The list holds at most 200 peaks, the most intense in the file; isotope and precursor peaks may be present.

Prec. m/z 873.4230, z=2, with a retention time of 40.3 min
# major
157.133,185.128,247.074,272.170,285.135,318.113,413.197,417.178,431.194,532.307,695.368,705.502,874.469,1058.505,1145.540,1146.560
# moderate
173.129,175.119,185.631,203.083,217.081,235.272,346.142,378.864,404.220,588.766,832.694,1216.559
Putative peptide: IAMDVASSEFYKADAK
How sure: 0.90
PTMs: none; Chemical formula: C77H120N18O26S; Precursor error: -1.6 ppm; Explained intensity: 48%; Backbone bonds with an ion: 7 of 15; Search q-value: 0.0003; Taxon: Madurella mycetomatis; Order not fixed by the main ion series: I1-A2, M3-D4, V5-A6, S8-F10, A13-K16
Interpreted peaks: a2 (157.133); b2 (185.128); int AMD (318.113); int MDV (346.142); y4 (404.220); int AMDV (417.178); b4 (431.194); y5 (532.307); y6 (695.368); y9 (1058.505); y10 (1145.540)

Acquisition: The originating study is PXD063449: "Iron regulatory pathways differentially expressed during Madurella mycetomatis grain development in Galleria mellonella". In terms of species, the sample is from Madurella mycetomatis. Conditions of this sample: strain: MM55; material: mycelia; treatment: iron limitation; time: 7 days; medium: iron-deplete yeast nitrogen base with glucose and glutamine, pH 6.5; extract: SDS lysate, FASP tryptic digest. Digested with trypsin. How were the spectra acquired? On Q Exactive, using HCD.